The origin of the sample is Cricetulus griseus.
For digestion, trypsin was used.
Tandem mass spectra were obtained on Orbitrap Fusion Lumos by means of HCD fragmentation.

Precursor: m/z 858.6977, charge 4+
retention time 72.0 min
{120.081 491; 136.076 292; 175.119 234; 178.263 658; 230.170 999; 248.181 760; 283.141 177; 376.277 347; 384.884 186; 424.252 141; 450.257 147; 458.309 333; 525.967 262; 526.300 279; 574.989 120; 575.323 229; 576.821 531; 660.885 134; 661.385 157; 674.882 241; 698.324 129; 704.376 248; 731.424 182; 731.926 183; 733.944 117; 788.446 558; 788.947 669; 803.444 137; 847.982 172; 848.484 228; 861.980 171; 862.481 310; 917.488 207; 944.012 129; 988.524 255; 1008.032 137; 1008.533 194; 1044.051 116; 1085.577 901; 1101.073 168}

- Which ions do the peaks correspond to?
  y1 175.119; y4 458.309; y6 704.376; y7 803.444; y8 917.488; y9 988.524; y10 1085.577; b2 424.252; b4 698.324; b6^2 576.821; b6^3 384.884; b8^2 674.882; b8^3 450.257; b9^2 731.424; b10^2 788.446; b10^3 525.967; b11^2 861.980; b11^3 574.989; b13^2 1008.032; internal PAN 283.141; imm(F) 120.081; imm(Y) 136.076; intact tag 230.170; b10^3 M+1 526.300; b11^3 M+1 575.323; b9^2 M+1 731.926; b10^2 M+1 788.947; b11^2 M+1 862.481; b13^2 M+1 1008.533

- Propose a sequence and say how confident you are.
  [TMT6plex]-GHNC[Carbamidomethyl]PK[TMT6plex]PVLNFYEANFPANVMDVIAR [0.99]

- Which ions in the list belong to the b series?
  b2, b4, b6, b8, b9, b10, b11 and b13.

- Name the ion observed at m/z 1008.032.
  What appears at m/z 1008.032 is b13^2, namely the first 13 residues (GHNCPKPVLNFYE), charge 2+.

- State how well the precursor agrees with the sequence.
  m/z calculated: 858.6994. Resulting error: -2.0 ppm.